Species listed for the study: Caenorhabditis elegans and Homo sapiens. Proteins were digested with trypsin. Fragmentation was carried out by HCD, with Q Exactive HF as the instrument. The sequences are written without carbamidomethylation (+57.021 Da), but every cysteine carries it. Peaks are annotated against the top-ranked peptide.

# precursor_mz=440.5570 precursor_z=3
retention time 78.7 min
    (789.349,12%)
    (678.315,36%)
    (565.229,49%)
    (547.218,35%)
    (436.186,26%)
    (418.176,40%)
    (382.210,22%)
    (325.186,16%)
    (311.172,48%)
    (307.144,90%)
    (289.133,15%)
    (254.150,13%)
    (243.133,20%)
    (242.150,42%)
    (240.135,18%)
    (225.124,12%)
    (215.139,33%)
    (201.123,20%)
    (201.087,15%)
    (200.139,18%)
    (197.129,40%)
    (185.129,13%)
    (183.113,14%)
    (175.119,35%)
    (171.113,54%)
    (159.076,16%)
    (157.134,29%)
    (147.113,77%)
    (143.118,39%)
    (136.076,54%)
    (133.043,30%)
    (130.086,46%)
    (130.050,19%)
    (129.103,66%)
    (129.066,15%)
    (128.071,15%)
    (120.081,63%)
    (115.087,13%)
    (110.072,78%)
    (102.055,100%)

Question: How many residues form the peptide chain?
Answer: The peptide has 12 residues.

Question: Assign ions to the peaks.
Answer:
  147.113 y1 +K
  307.144 y2 +C
  436.186 y3 +E
  565.229 y4 +E
  678.315 y5 +L
  171.113 b2 +VA
  242.150 b3 +A
  129.103 y1-18
  130.086 y1-17
  289.133 y2-18
  418.176 y3-18
  547.218 y4-18
  789.349 y6-18
  143.118 a2
  102.055 imm. E
  133.043 imm. C(cam)

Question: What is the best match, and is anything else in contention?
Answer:
1. VAALSAELEECK	99%

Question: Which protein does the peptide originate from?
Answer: Paramyosin (unc-15, P10567, Caenorhabditis elegans), residues 606 to 617.

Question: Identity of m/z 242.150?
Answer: The ion at m/z 242.150 is b3, corresponding to the first 3 residues (VAA), charge 1+.